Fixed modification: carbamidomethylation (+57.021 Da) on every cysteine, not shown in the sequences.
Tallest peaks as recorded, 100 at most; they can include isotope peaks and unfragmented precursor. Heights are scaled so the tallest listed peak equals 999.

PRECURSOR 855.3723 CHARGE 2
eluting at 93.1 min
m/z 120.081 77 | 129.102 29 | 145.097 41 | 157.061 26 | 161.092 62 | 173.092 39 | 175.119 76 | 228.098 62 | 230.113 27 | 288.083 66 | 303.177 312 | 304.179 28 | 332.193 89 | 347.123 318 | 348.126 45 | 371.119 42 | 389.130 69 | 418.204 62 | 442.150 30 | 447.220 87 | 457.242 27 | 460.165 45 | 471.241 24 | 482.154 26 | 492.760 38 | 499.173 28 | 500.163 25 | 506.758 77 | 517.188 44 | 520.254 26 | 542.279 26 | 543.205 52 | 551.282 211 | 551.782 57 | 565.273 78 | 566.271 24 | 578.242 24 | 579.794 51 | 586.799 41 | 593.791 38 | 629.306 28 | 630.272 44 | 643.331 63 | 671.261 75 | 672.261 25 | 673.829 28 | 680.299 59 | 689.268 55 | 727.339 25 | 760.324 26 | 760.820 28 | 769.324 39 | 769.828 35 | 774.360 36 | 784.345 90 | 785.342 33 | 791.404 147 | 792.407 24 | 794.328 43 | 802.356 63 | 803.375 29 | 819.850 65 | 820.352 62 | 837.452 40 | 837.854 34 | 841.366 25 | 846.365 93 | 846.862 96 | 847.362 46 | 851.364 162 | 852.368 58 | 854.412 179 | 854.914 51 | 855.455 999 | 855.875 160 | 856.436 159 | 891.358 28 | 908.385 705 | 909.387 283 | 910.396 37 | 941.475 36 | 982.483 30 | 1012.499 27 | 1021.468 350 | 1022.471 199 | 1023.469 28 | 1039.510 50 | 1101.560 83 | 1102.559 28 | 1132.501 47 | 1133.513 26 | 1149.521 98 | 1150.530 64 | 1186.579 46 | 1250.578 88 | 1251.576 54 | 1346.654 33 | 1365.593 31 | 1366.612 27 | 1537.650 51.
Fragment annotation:
- y1, 175.12
- y2, 303.18
- y3, 418.20
- y4, 565.27
- y5, 680.30
- y7, 851.36
- y8, 908.39
- y9, 1021.47
- y10, 1149.52
- y11, 1250.58
- y12, 1365.59
- y14, 1537.65
- y14++, 769.32
- y15++, 819.85
- b2, 173.09
- b5, 460.17
- b7, 689.27
- b8, 802.36
- y8-NH3, 891.36
- y10-NH3, 1132.50
- y14-H2O++, 760.32
- y14-NH3++, 760.82
- b6-H2O, 543.21
- b7-H2O, 671.26
- b8-H2O, 784.35
- b9-H2O, 841.37
- a2, 145.10
- a8, 774.36
- prec-H2O++, 846.37
- internal TQ, 230.11
- internal N[Deamidated]GD, 288.08
- internal TN[Deamidated]GD, 389.13
- F immonium, 120.08
- y2 isotope, 304.18
- b7-H2O isotope, 672.26
- y14++ isotope, 769.83
- b8-H2O isotope, 785.34
- y15++ isotope, 820.35
- prec-H2O++ isotope, 846.86
- prec-H2O++ 2nd isotope, 847.36
- y7 isotope, 852.37
- y8 isotope, 909.39
- y8 2nd isotope, 910.40
- y9 isotope, 1022.47
- y9 2nd isotope, 1023.47
- y10-NH3 isotope, 1133.51
- y10 isotope, 1150.53
- y11 isotope, 1251.58
First choice: ATN[Deamidated]GDTQLGGNDFDQR
P(correct): 0.98
Other possibilities: nothing close
Elemental formula: C68H104N22O30
Error: +0.7 ppm
Share of listed intensity explained: 51%
Bond coverage: 13 of 15
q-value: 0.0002
Neutral mass: 1708.730 Da
Residues whose order the peaks leave open: N3-G4, G10-N11

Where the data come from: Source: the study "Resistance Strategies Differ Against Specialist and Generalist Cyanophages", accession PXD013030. Sample details: organism: Synechococcus; treatment: uninfected. Proteins were subjected to digestion with trypsin. Instrument used: Q Exactive. Fragmentation used: HCD.